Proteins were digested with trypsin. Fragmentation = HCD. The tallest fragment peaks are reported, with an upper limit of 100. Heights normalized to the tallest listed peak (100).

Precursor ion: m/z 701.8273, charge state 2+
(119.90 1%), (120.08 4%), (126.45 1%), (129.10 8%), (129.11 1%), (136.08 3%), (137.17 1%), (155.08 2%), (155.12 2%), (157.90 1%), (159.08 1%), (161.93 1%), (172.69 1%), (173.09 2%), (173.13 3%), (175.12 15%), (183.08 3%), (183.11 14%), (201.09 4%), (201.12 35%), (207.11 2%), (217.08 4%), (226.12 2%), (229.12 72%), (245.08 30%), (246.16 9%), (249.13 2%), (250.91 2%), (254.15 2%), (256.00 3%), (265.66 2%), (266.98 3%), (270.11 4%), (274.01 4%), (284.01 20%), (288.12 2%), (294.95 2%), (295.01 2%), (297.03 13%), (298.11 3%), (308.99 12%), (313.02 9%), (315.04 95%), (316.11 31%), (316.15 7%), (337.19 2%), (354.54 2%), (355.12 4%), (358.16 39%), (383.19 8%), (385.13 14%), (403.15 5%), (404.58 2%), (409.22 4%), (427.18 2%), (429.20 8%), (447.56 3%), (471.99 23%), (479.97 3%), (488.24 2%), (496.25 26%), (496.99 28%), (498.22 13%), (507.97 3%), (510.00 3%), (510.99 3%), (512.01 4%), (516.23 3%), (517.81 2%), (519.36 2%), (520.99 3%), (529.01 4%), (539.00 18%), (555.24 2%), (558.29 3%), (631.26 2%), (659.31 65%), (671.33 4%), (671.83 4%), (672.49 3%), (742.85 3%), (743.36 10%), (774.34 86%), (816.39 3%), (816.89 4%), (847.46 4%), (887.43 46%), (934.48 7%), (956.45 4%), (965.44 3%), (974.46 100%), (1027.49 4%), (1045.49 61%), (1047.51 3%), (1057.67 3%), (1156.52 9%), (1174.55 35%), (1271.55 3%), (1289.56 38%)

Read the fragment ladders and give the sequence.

For the precursor at m/z 701.8273 in charge state 2+, the neutral mass is 1401.640 Da.

The y ladder begins at 19.018 (water plus a proton) and is read from the C-terminus:
y1 175.12: +156.10 = R
y2 246.16: +71.04 = A
y3 409.22: +163.06 = Y
y4 496.25: +87.03 = S
y5 659.31: +163.06 = Y
y6 774.34: +115.03 = D
y7 887.43: +113.09 = L/I
y8 974.46: +87.03 = S
y9 1045.49: +71.03 = A
y10 1174.55: +129.06 = a gap consistent with E
y11 1289.56: +115.01 = D
Last y -> MH+ (whole peptide): 113.09 = L/I

Stepping through the b ions from the N-terminus, beginning from a proton (1.007):
b2 229.12: +228.11 = a gap that could be D + L/I, or E + V, or M + P
b3 358.16: +129.04 = a gap consistent with E
b4 429.20: +71.04 = A
b5 516.23: +87.03 = S

What the steps support is LD{129.04}ASLDYSYAR; they leave the rest open. L = Leu or Ile.

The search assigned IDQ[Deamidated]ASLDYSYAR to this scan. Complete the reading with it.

The gap of 129.04 is Q[Deamidated], calculated 129.043.
Peptide mass: 1401.641 Da (calculated).

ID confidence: 99%
Annotated peaks:
y(1) 175.12
y(2) 246.16
y(3) 409.22
y(4) 496.25
y(5) 659.31
y(6) 774.34
y(7) 887.43
y(8) 974.46
y(9) 1045.49
y(10) 1174.55
y(11) 1289.56
b(2) 229.12
b(3) 358.16
b(4) 429.20
b(5) 516.23
y(8)-H2O 956.45
y(9)-H2O 1027.49
y(10)-H2O 1156.52
y(11)-H2O 1271.55
b(5)-H2O 498.22
a(2) 201.12
a(5) 488.24
AS internal 159.08
Q[Deamidated]A-CO internal 173.09
Q[Deamidated]A internal 201.09
DQ[Deamidated]-CO internal 217.08
DQ[Deamidated] internal 245.08
Q[Deamidated]AS-H2O internal 270.11
Q[Deamidated]AS internal 288.12
DQ[Deamidated]A internal 316.11
SLD internal 316.15
DQ[Deamidated]AS internal 403.15
Imm-Y 136.08